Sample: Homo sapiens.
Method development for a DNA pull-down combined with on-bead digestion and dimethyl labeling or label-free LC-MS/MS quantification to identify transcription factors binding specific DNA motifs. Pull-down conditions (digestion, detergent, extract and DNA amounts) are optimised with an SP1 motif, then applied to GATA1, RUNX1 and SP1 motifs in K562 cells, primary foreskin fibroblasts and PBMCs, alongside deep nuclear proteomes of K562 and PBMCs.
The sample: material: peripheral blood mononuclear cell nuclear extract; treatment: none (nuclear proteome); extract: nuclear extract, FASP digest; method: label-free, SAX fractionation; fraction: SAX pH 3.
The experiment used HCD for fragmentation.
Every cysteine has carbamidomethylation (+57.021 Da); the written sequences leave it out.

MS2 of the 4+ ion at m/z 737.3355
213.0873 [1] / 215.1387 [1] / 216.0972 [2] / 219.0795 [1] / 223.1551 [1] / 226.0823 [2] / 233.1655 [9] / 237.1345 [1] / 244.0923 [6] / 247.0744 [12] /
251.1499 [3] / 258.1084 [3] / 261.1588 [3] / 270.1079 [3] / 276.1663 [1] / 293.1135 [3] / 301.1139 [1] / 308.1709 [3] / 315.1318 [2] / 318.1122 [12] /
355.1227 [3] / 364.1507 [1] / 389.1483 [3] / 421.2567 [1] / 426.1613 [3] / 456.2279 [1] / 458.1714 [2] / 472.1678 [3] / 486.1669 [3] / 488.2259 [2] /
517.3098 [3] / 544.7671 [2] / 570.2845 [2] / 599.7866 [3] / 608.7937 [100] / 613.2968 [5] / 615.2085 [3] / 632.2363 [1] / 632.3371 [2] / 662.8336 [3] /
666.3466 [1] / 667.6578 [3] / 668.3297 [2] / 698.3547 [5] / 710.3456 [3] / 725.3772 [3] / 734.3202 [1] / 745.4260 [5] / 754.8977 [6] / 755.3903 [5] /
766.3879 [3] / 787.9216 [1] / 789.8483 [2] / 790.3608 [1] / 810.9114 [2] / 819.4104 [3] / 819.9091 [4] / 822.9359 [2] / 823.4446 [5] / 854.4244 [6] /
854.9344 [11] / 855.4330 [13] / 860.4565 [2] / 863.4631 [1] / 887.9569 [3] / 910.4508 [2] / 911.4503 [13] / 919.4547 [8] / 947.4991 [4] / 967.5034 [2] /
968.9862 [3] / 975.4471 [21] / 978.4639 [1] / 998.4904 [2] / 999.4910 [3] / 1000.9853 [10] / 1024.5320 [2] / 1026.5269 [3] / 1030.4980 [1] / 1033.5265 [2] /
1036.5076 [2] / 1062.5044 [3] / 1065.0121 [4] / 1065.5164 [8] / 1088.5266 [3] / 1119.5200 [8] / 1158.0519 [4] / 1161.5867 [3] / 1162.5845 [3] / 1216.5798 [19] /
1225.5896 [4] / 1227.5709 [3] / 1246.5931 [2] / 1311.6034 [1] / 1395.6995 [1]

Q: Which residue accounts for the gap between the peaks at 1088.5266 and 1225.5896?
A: Gap: 137.0630 | Match: histidine (H) | Residue mass: 137.0589

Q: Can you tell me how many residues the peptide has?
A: 27 residues long.

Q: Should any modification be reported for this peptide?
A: Yes. Modification list: oxidation on M26.

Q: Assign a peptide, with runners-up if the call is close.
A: MDAANEGEGAYEAELAVHLPQGAHYM(+15.99)R (high, 99%)

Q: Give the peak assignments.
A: a2 (219.0795), GEG-H2O internal (226.0823), GEG internal (244.0923), b2 (247.0744), DAA internal (258.1084), NEG internal (301.1139), AVH internal (308.1709), ANE internal (315.1318), b3 (318.1122), AYE internal (364.1507), b4 (389.1483), LAVH internal (421.2567), y8-CH4SO++ (456.2279), b5-NH3 (486.1669), y8++ (488.2259), y9++ (544.7671), y15+++ (570.2845), y10++ (613.2968), b6-NH3 (615.2085), b6 (632.2363), y11++ (662.8336), y17+++ (667.6578), y12++ (698.3547), y19+++ (710.3456), y13++ (754.8977), y14-NH3++ (810.9114), y14++ (819.4104), y14++ M+1 (819.9091), y15-CH4SO++ (822.9359), y15++ (854.9344), y15++ M+1 (855.4330), y16-H2O++ (910.4508), y8-CH4SO (911.4503), y16++ (919.4547), y17-CH4SO++ (968.9862), y8 (975.4471), y17++ (1000.9853), y9-CH4SO (1024.5320), y18++ (1036.5076), y19++ (1065.0121), y19++ M+1 (1065.5164), y9 (1088.5266), y21++ (1158.0519), y10-CH4SO (1161.5867), y10-CH4SO M+1 (1162.5845), y10 (1225.5896), y12 (1395.6995)

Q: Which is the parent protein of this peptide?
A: Integrin alpha-IIb (ITGA2B, P08514), residues 666 to 692.

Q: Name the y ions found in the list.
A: y8, y9, y10, y11, y12, y13, y14, y15, y16, y17, y18, y19 and y21.